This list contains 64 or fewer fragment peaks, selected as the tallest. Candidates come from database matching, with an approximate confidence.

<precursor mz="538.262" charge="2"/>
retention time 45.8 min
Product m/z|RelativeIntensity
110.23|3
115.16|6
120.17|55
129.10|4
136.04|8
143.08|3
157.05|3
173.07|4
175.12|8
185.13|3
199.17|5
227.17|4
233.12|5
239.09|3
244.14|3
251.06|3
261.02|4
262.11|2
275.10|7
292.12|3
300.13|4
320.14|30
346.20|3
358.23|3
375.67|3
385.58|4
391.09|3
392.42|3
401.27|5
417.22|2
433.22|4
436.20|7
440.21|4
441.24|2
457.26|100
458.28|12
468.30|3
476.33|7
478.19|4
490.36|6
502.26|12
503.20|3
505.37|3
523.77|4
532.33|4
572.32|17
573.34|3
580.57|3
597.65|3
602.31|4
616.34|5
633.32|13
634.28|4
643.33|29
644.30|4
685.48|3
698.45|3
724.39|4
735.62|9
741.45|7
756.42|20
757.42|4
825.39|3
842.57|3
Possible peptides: {"DGFLADPANR": 0.99}
Modifications: none
Cleavages seen: 6 of 9
Fragment matches: 120.17 = imm F; 173.07 = b2+; 175.12 = y1+; 292.12 = a3+; 320.14 = b3+; 433.22 = b4+; 440.21 = y4-NH3+; 457.26 = y4+; 458.28 = y4+ 13C; 572.32 = y5+; 573.34 = y5+ 13C; 643.33 = y6+; 644.30 = y6+ 13C; 756.42 = y7+; 757.42 = y7+ 13C

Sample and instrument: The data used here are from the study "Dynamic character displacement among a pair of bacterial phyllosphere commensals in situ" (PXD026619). Organisms in this study: Rhizobium sp. Leaf68 and Sphingomonas sp. Leaf257. enzyme=trypsin. Run on Orbitrap Fusion, fragmented with HCD. The fragment scans are low resolution (about ±0.5 m/z).